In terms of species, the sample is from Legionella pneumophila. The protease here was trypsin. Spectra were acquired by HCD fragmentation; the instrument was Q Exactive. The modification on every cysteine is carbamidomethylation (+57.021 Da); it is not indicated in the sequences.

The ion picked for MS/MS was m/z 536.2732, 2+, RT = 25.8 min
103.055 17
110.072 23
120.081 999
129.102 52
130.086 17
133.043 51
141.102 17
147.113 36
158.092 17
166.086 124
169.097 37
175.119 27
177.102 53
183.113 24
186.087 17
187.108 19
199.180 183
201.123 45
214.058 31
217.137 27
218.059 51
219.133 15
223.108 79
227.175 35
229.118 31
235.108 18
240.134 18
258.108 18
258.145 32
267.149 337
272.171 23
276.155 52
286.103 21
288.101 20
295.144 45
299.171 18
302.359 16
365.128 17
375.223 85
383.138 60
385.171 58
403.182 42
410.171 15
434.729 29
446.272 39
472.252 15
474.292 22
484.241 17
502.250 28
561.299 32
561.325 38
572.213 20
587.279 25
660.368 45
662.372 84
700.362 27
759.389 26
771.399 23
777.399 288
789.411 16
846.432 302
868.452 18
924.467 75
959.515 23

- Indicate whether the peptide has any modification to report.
  Modifications to report: none.

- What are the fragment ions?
  120.08 Imm-F | 129.10 y1-H2O | 130.09 y1-NH3 | 147.11 y1 | 169.10 int. SV-H2O | 187.11 int. SV | 201.12 int. VE-CO | 229.12 int. VE | 258.15 y2-H2O | 267.15 a2 | 276.16 y2 | 295.14 b2 | 375.22 y3 | 403.18 int. DTSV | 410.17 b3 | 474.29 y4 | 561.33 y5 | 662.37 y6 | 759.39 y7-H2O | 777.40 y7 | 924.47 y8

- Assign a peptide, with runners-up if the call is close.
  1) FFDTSVVEK, very high

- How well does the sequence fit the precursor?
  The computed m/z is 536.2715; the error is therefore +3.2 ppm.

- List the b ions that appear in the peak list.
  b2 and b3.

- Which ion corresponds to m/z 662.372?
  The ion observed at m/z 662.372 is y6. It represents the last 6 residues (TSVVEK), charge 1+.